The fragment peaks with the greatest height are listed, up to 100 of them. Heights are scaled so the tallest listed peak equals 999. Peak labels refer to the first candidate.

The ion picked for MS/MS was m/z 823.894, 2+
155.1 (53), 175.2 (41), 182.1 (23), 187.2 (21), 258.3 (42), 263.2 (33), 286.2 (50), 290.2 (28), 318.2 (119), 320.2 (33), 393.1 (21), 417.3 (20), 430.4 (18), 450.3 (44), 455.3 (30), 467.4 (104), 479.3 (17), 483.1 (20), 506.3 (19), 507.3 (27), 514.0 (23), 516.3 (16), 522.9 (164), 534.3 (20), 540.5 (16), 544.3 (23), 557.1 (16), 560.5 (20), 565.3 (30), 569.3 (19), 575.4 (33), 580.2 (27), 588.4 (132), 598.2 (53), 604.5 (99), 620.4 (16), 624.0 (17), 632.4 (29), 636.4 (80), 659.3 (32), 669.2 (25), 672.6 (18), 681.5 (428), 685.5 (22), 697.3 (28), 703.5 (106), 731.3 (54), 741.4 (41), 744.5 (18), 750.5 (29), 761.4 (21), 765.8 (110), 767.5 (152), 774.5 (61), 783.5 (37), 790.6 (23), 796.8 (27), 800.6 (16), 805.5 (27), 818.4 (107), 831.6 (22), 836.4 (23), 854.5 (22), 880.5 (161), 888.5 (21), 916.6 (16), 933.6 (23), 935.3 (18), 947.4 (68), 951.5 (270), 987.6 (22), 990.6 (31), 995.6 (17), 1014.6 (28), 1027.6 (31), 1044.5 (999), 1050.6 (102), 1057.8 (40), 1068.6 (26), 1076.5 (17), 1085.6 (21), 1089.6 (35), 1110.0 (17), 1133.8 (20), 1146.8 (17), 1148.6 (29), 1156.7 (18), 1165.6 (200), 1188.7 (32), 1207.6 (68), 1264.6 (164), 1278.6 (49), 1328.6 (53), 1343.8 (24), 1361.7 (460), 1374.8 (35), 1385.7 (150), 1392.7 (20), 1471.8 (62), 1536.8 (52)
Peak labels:
175.2	y1
430.4	y4
588.4	y6
703.5	y7
818.4	y8
947.4	y9
1044.5	y10
522.9	y10++
1207.6	y11
604.5	y11++
1264.6	y12
1361.7	y13
681.5	y13++
774.5	y14++
286.2	b2
1027.6	y10-NH3
258.3	a2
575.4	a5
First choice: VWPGYPEDDGTGVVR
Probability: 99%
Close rivals: n/a
Modified residues: none
Molecular formula: C74H107N19O24
Monoisotopic mass: 1645.7736 Da
Explained intensity: 48%
Bond coverage: 11 of 14
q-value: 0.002
Observed mass: 1645.773 Da
Residues the ladder does not order: G10-T11, G12-V14

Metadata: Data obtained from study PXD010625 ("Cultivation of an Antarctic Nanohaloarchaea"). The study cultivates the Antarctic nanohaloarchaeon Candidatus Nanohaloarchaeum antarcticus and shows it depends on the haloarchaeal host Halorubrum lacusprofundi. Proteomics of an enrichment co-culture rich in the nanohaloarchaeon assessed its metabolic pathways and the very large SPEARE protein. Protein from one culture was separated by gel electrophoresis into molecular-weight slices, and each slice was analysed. Experimental condition: run type: fraction series; organism: Candidatus Nanohaloarchaeum antarcticus with Halorubrum lacusprofundi (enrichment co-culture); material: cells (whole cell protein extract); extract: SDS-PAGE gel slice, in-gel trypsin digest; fraction: gel slice 95-175 kDa. The enzyme used for digestion was trypsin. What were the spectra measured on? Orbitrap Fusion Lumos. Fragment tolerance: 0.5 m/z.